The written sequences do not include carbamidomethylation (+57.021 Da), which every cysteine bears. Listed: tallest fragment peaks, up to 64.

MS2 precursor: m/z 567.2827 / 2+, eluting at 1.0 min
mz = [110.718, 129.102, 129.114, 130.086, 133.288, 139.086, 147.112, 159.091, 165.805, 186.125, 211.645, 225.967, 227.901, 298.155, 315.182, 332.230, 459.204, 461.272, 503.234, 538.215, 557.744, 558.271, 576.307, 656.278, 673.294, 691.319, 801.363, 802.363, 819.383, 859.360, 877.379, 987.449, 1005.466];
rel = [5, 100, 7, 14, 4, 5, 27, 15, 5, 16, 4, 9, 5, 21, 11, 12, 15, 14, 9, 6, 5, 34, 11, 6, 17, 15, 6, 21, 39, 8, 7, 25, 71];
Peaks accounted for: [(129.102, "y1-H2O"), (130.086, "y1-NH3"), (147.112, "y1"), (159.091, "W immonium"), (186.125, "internal GK"), (298.155, "b2-NH3"), (315.182, "b2"), (332.230, "y3"), (461.272, "y4"), (503.234, "y8^2"), (558.271, "b4"), (576.307, "y5"), (673.294, "b5"), (691.319, "y6"), (801.363, "y7-H2O"), (802.363, "y7-NH3"), (819.383, "y7"), (859.360, "b7"), (987.449, "b8"), (1005.466, "y8")]
Interpretation: KWQDDEGKK
Conf.: near certain
Close rivals: nothing close
Molecular formula: C49H76N14O17 | Precursor mass error: -0.4 ppm | Share of listed intensity explained: 85% | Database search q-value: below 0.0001 | Stretches of unproven order: none

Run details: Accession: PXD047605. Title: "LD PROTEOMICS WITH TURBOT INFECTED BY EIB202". The biological source of the sample is Scophthalmus maximus. Recorded for this sample: material: liver lipid droplets; time: 48 hours post-injection; treatment: PBS injection (control). The sample was digested using trypsin. Acquired on Q Exactive HF with HCD.